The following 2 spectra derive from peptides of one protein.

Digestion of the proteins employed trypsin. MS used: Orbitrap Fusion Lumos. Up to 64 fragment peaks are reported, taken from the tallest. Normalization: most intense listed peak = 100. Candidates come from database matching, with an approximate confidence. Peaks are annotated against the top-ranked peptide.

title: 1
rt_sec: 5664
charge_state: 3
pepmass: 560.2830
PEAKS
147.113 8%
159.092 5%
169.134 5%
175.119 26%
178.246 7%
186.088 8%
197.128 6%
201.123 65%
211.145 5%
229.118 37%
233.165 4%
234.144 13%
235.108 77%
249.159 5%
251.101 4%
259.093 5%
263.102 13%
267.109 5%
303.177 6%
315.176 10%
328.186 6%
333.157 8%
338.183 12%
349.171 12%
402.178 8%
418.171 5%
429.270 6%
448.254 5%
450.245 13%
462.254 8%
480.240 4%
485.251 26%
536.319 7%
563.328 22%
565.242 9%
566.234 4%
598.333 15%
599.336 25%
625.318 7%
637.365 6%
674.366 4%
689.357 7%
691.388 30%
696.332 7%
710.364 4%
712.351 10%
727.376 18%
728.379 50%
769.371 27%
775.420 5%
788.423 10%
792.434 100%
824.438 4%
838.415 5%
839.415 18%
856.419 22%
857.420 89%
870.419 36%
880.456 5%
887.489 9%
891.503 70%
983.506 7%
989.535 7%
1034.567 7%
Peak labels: y1 = 147.113, b2 = 186.088, y2 = 234.144, b3 = 333.157, y3 = 349.171, b4-H2O = 402.178, y4 = 462.254, b5-H2O = 565.242, y5 = 625.318, b6 = 696.332, y6 = 712.351, y7 = 769.371, y8 = 870.419, y9 = 983.506
Call: NAFSYIITGSYIDSK
Match confidence: 0.99
Lower-ranked matches: nothing close
Likely also present: DFEELFYR, charge 2, m/z 559.76; its peaks: y1 = 175.119, b2 = 263.102, y2 = 338.183, y3 = 485.251, y4 = 598.333, y5 = 727.376, y6 = 856.419

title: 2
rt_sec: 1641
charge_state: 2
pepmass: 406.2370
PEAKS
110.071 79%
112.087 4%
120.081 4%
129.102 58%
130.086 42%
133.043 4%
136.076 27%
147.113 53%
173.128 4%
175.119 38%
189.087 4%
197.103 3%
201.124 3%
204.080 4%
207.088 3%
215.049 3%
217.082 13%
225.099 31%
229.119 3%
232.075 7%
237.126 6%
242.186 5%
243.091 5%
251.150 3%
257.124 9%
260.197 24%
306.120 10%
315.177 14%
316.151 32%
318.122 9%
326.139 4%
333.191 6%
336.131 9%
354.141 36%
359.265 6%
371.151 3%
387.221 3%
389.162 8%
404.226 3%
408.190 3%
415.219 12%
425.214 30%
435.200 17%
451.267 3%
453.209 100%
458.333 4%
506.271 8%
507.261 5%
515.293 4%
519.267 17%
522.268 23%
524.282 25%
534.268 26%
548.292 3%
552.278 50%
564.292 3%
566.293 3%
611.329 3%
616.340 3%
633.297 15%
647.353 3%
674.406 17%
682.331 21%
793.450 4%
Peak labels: H immonium = 110.071, y1-H2O = 129.102, y1-NH3 = 130.086, y1 = 147.113, int SE-CO = 189.087, a2 = 197.103, int EV-CO = 201.124, b2-H2O = 207.088, int SE = 217.082, b2 = 225.099, int EV = 229.119, y2-H2O = 242.186, y2 = 260.197, int SEV = 316.151, b3-H2O = 336.131, b3 = 354.141, y3 = 359.265, int SEVV = 415.219, a4 = 425.214, b4-H2O = 435.200, b4 = 453.209, y4 = 458.333, a5 = 524.282, b5-H2O = 534.268, b5 = 552.278, b6-H2O = 647.353, y6 = 674.406
Call: HSEVVLK
Match confidence: 0.99
Lower-ranked matches: nothing close

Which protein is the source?
Uncharacterized protein (g.14506, A0A1B6FAK4, Cuerna arida).

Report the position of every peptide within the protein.
NAFSYIITGSYIDSK (92-106), HSEVVLK (122-128).

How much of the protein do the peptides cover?
The peptides include 22 of the 238 residues of the protein (9%).